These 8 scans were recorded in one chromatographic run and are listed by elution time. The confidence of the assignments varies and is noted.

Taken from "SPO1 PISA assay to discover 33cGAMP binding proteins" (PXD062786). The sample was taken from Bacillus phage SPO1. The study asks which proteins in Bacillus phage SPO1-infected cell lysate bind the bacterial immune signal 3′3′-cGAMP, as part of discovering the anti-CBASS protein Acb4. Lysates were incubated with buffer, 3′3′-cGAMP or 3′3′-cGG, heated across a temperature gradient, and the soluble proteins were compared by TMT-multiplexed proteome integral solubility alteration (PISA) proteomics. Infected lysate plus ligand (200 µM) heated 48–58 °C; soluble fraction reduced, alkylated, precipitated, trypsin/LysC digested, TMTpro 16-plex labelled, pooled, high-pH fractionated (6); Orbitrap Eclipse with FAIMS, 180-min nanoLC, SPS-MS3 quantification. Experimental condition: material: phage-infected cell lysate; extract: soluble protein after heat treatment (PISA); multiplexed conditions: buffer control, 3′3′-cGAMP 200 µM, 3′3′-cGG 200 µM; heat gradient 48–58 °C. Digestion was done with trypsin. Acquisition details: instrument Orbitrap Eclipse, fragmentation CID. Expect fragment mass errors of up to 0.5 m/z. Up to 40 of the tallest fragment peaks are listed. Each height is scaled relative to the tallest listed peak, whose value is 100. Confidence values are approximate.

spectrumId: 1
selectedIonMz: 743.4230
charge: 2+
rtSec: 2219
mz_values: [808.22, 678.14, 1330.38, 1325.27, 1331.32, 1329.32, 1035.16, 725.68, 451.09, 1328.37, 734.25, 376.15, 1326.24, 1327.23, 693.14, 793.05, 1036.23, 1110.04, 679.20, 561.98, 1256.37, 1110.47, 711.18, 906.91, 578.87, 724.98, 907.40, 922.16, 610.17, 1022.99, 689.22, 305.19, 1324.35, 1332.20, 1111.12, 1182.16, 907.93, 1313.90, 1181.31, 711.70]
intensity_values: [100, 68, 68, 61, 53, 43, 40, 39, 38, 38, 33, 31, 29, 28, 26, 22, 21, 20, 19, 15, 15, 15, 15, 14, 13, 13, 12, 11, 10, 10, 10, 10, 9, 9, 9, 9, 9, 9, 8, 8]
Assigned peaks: 451.09 is y1; 678.14 is y3; 793.05 is y4; 922.16 is y5; 1110.47 is y7; 376.15 is b1; 693.14 is b4; 808.22 is b5; 907.40 is b6; 1035.16 is b7; 734.25 is parent-H2O²⁺; 679.20 is y3+i; 1036.23 is b7+i
Match: (tmtpro)-ASTEDVQK(tmtpro) 0.85

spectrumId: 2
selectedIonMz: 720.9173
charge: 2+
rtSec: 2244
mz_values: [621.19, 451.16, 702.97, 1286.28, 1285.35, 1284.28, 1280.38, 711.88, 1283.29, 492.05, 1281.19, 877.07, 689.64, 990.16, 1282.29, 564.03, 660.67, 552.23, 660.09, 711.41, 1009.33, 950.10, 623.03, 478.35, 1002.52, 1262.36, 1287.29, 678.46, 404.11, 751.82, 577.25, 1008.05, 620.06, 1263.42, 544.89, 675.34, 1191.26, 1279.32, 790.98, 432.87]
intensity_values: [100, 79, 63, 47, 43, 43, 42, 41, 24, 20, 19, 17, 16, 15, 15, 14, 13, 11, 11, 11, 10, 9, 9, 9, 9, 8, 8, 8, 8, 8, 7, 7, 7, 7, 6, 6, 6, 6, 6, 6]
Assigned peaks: 451.16 is y1; 564.03 is y2; 877.07 is b6; 990.16 is b7; 660.09 is y3-H2O; 492.05 is a3; 711.88 is parent-H2O²⁺
Match: (tmtpro)-GASENNLK(tmtpro) 0.45

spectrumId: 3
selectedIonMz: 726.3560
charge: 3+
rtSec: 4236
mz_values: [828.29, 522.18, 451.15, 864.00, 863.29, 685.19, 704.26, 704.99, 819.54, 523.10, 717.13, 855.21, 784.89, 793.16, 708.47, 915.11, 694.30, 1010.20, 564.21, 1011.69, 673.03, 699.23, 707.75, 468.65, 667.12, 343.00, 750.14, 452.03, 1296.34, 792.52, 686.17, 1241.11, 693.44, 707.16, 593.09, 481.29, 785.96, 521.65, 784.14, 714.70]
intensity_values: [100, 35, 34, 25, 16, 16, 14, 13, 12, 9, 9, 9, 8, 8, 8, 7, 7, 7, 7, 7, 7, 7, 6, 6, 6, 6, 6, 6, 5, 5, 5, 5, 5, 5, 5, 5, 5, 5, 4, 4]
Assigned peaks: 451.15 is y1; 522.18 is y2; 593.09 is y3; 707.16 is y4; 468.65 is y6²⁺; 828.29 is b11²⁺; 864.00 is b12²⁺; 819.54 is b11-H2O²⁺; 685.19 is a3; 855.21 is b12-H2O²⁺ or b12-NH3²⁺; 452.03 is y1+i; 523.10 is y2+i
Match: (tmtpro)-NM(ox)M(ox)VDQWNDNAAK(tmtpro) 0.65

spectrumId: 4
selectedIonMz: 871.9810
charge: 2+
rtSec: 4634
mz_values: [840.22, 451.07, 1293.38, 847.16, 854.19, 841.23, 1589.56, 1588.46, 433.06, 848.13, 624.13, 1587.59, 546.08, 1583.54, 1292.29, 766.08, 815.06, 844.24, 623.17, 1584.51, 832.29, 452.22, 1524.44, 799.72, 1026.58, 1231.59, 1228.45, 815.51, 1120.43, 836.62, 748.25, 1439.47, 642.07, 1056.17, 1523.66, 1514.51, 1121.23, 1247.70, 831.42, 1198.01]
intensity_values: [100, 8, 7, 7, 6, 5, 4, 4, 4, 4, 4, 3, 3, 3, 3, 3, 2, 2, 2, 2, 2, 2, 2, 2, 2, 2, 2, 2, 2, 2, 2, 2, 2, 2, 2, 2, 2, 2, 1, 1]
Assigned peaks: none made
Match: not identified

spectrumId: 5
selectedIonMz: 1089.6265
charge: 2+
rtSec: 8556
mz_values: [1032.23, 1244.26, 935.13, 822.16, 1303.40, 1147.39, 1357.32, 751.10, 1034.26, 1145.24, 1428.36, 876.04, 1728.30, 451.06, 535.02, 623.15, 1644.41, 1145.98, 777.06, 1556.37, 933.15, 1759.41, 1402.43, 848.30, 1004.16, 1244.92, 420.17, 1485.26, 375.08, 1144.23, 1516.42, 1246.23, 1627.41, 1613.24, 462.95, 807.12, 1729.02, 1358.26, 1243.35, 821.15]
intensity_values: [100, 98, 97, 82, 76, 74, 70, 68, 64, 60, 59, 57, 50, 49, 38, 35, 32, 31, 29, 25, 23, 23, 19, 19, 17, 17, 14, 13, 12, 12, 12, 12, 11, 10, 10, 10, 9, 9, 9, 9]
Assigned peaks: none made
Match: not identified

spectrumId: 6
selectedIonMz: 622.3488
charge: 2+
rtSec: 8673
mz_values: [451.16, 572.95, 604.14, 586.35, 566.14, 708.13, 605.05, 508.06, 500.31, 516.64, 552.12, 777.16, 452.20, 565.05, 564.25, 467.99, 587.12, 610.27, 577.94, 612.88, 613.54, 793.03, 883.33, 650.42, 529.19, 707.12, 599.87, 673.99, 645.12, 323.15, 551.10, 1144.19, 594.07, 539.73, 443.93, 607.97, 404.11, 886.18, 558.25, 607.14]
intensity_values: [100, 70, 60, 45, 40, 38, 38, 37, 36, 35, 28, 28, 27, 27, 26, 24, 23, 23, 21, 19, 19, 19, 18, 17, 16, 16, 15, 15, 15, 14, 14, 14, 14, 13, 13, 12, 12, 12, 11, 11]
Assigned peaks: none made
Match: no reliable match

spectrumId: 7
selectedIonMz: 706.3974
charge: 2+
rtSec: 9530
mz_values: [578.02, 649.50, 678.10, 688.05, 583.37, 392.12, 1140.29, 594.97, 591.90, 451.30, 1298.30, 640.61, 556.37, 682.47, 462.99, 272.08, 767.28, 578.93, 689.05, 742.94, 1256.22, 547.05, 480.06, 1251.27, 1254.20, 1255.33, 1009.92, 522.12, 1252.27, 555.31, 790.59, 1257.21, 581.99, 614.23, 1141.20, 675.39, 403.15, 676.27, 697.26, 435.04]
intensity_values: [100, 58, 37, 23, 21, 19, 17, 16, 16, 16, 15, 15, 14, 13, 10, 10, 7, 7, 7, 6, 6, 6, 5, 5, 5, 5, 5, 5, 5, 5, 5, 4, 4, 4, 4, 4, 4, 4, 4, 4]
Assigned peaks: none made
Match: unidentified

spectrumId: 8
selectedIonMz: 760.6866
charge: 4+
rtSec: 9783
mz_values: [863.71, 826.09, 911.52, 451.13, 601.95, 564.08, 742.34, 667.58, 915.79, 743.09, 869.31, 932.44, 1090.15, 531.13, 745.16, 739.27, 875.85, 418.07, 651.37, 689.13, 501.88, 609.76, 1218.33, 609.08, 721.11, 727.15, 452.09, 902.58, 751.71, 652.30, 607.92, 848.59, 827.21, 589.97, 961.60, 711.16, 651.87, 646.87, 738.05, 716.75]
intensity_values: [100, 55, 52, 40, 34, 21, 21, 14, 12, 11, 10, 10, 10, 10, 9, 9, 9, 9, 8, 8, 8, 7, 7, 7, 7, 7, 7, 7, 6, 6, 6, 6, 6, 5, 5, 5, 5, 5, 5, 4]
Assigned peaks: 451.13 is y1; 564.08 is y2; 1218.33 is y8; 609.76 is y8²⁺; 826.09 is y9²⁺; 869.31 is y10²⁺; 589.97 is b3; 689.13 is b4; 932.44 is b7; 531.13 is b8²⁺; 651.37 is b10²⁺; 911.52 is b12²⁺; 452.09 is y1+i
Match: (tmtpro)-GEVVGADEQISK(tmtpro)PEISDLIK(tmtpro) 0.85